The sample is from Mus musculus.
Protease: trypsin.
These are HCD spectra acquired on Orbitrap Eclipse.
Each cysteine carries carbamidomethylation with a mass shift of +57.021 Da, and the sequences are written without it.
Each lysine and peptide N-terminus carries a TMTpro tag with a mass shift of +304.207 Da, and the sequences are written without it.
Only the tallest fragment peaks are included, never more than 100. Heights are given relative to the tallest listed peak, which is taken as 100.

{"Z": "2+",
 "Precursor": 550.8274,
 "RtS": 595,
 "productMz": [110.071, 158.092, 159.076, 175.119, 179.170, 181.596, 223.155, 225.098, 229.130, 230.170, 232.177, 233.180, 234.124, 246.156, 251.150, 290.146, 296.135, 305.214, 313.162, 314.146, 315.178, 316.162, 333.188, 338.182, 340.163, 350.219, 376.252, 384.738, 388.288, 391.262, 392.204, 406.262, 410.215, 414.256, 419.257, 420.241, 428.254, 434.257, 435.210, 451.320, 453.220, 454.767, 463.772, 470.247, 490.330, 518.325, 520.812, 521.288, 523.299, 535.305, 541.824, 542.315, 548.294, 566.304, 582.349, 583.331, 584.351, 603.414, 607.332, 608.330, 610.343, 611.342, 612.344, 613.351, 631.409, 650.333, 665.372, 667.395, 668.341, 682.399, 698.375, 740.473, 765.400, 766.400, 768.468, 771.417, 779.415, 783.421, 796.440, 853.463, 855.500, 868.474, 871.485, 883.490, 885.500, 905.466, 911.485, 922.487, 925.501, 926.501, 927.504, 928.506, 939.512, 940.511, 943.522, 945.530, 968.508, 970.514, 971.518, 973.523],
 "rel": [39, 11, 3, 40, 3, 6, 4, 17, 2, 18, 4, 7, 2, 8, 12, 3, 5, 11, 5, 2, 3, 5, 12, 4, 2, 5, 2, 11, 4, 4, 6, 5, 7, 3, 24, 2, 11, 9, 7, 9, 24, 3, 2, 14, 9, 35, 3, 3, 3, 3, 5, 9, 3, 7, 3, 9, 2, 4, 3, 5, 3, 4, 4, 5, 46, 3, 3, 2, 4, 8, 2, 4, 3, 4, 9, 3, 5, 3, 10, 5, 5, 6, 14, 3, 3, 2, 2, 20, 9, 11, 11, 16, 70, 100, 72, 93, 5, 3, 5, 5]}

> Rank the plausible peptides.
NVLHSAR 99%

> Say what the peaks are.
b3+ 631.41
y1+ 175.12
immonium H 110.07
b2+ 518.33
y4-NH3+ 453.22
b1+ 419.26
y4+ 470.25
y3+ 333.19
tag ion 305.21
y1-NH3+ 158.09
b5++ 428.25
b4++ 384.74
a2+ 490.33
y5+ 583.33
b4+ 768.47
p-NH3++ 542.32
y2+ 246.16
y6+ 682.40
y5-NH3+ 566.30
y3-NH3+ 316.16
int(VLH) 350.22
int(HSA) 296.14
b5+ 855.50
p-H2O++ 541.82
a4+ 740.47
a3+ 603.41
a1+ 391.26
int(LHS) 338.18
y6-NH3+ 665.37
b6-H2O++ 454.77
y3-H2O+ 315.18
b6++ 463.77
y2-NH3+ 229.13

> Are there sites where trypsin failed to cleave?
Zero missed sites.

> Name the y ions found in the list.
y1, y2, y3, y4, y5 and y6.

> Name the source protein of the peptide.
Fumarate hydratase, mitochondrial (Fh, P97807), residues 412 to 418; the same sequence is also encoded elsewhere (other genes: 1).

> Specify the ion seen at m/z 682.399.
m/z 682.399 corresponds to y6+, i.e. the last 6 residues (VLHSAR), charge 1+.